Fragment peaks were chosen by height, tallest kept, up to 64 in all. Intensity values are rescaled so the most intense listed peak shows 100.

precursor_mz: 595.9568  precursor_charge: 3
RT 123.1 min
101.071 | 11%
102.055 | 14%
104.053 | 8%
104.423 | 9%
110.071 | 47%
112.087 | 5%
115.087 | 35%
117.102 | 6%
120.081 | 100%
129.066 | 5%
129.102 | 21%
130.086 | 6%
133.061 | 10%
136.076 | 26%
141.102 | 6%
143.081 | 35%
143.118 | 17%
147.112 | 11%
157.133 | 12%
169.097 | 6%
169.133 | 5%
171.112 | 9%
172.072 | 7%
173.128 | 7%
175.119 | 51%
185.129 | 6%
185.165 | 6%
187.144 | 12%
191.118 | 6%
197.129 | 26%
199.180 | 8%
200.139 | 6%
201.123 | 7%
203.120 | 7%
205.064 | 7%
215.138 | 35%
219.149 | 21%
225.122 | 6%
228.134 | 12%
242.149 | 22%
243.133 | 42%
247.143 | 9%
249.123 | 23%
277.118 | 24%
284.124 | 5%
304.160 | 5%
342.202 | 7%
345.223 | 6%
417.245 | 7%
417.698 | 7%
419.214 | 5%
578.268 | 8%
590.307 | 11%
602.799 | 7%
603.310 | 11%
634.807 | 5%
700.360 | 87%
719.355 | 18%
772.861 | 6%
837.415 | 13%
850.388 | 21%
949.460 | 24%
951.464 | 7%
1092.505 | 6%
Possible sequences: {"AAVFELGM[+15.9949]NHPGEIER": 0.99}
Molecular formula: C77H120N22O25S
Intensity explained: 58%
Bonds covered: 11 of 15
From protein: Multifunctional fusion protein (murE, A0ABR4R9Y4)
Residues: 641-656
Species: Bordetella bronchiseptica
Annotation: Imm-E = 102.055 | Imm-M = 104.053 | Imm-H = 110.071 | Imm-R-NH3 = 112.087 | a2 = 115.087 | Imm-F = 120.081 | b2 = 143.081 | int AV-CO = 143.118 | int AV = 171.112 | y1 = 175.119 | int GM[+15.9949] = 205.064 | int VF-CO = 219.149 | b3 = 242.149 | int VF = 247.143 | int FE-CO = 249.123 | int FE = 277.118 | int PGE = 284.124 | y2 = 304.160 | y3 = 417.245 | y7++ = 419.214 | y10++ = 578.268 | y5 = 603.310 | y11++ = 634.807 | y6 = 700.360 | y13++ = 772.861 | y7 = 837.415 | y8 = 951.464
Probably co-isolated: IEVWM[+15.9949]DGGIR (2+, m/z 596.29): b2 = 243.133 | b3 = 342.202 | y3 = 345.223 | y7 = 850.388 | y8 = 949.460

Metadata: This one is from Bordetella bronchiseptica. Proteolytic enzyme: trypsin. Run on Q Exactive.